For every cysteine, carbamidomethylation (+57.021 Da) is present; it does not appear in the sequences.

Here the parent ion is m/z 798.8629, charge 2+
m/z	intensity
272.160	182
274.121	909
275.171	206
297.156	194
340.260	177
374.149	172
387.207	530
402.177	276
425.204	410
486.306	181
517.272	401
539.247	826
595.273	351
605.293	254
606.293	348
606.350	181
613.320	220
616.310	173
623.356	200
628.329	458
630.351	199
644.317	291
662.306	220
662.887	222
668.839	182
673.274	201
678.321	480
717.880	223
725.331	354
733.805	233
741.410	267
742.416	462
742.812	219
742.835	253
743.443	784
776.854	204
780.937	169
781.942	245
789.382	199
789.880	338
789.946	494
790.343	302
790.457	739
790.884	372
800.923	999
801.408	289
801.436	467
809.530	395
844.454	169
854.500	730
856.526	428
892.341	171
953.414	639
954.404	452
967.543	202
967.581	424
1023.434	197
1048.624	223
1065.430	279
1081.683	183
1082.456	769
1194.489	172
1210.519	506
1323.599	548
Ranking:
1. LCLQENNWNYDK | 0.99
Modified residues: only the fixed ones
Elemental formula: C69H101N19O23S
Theoretical neutral mass: 1595.7038 Da
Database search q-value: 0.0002
Peak annotations:
- 274.121: b2
- 387.207: b3
- 425.204: y3
- 539.247: y4
- 616.310: a5
- 644.317: b5
- 662.306: y10++
- 725.331: y5
- 733.805: y11-NH3++
- 790.343: p-NH3++
- 953.414: y7
- 1065.430: y8-NH3
- 1082.456: y8
- 1210.519: y9
- 1323.599: y10

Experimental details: The sample material stems from Adineta vaga. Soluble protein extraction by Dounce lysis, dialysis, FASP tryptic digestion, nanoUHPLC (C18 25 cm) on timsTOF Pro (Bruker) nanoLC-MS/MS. Recorded for this sample: material: whole animal soluble protein extract. Enzyme used for proteolysis: trypsin. Which instrument? timsTOF Pro.